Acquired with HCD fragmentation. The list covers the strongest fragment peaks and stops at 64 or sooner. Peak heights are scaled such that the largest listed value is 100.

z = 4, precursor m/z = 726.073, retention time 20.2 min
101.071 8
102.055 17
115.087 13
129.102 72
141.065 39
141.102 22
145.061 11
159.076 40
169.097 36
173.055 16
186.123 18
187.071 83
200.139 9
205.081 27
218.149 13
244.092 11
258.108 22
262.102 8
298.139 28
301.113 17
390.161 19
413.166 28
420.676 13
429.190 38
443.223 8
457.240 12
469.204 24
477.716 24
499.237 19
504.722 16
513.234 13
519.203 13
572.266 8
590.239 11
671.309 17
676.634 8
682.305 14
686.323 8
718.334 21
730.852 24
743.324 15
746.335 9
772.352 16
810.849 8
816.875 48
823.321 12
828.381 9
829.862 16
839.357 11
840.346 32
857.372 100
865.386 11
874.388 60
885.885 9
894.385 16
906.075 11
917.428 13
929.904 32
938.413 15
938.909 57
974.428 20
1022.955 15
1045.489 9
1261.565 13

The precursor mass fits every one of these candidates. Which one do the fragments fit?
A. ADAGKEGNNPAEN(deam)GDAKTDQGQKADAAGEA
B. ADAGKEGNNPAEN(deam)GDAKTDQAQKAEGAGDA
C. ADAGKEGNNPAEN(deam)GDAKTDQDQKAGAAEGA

B: ADAGKEGNNPAEN(deam)GDAKTDQAQKAEGAGDA.

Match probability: 99%
Peak identities: b9 857.37 | b2 187.07 | y18^2 874.39 | y19^2 938.91 | y17^2 816.88 | a2 159.08 | b9^2 429.19 | int. PA 169.10 | b9-NH3 840.35 | y19-H2O^2 929.90 | int. PAEN(deam) 413.17 | int. PAE 298.14 | y2 205.08 | y15^2 730.85 | b10^2 477.72 | b10-NH3^2 469.20 | int. PA-CO 141.10 | b3 258.11 | y8 718.33 | y20^2 974.43 | y5 390.16 | int. GK 186.12 | int. EGN 301.11 | Imm-E 102.06 | b11-NH3^2 504.72 | int. N(deam)G 173.06 | y21^2 1022.96 | b8 743.32 | y21^3 682.31 | y10 917.43 | b11^2 513.23 | y13 1261.57 | y6 519.20 | b9-NH3^2 420.68 | int. QKAE 457.24 | b9-H2O 839.36 | y7 590.24 | y3-H2O 244.09 | y18-H2O^2 865.39 | int. N(deam)G-CO 145.06 | y9-H2O 828.38 | y11 1045.49 | int. AK 200.14 | y3 262.10 | b6 572.27 | b5 443.22 | y14-H2O^2 686.32 | Imm-Q 101.07